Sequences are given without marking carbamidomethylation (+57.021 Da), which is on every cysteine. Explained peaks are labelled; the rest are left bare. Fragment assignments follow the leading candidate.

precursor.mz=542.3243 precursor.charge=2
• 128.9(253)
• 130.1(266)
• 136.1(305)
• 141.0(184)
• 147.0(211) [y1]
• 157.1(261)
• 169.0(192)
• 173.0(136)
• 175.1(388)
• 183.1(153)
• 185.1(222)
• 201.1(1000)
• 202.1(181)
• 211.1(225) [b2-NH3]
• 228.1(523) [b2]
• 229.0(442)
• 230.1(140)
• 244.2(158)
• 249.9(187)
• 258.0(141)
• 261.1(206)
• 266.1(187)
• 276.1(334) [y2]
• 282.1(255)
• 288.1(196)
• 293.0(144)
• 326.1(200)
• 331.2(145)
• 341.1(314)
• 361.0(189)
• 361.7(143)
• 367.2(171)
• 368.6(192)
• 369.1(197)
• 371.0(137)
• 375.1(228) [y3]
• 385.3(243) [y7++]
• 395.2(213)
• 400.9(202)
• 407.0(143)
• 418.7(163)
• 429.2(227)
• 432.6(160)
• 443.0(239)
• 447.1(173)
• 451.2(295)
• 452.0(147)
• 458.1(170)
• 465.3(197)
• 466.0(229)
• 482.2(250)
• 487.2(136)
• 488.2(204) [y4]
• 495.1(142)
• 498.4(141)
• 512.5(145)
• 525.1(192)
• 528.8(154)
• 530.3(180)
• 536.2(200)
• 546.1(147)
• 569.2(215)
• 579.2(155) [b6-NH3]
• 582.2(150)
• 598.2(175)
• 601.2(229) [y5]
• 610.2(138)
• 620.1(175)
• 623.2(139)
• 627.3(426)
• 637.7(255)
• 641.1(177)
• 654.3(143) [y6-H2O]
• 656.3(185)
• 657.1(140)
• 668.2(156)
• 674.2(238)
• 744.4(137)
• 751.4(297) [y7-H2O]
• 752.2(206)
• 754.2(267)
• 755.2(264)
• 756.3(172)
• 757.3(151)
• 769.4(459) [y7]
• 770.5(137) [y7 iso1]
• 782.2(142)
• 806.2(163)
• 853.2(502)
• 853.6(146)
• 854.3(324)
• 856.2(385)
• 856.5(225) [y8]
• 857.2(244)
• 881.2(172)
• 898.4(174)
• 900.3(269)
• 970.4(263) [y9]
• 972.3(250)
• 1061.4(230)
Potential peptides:
  INSPALIVEK, probability 99%
Mods: none; Calculated monoisotopic mass: 1082.6336 Da; Precursor error: +0.4 ppm; Explained intensity: 17%; Bond coverage: 8 of 9; Species: Trichodesmium erythraeum; Observed mass: 1082.634 Da; Residues the ladder does not order: P4-A5

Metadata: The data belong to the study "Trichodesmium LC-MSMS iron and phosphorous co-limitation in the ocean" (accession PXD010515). Species sampled: Trichodesmium erythraeum IMS101. The digesting enzyme was trypsin. The measurements were made on Orbitrap Fusion. The fragment scans are low resolution (about ±0.5 m/z).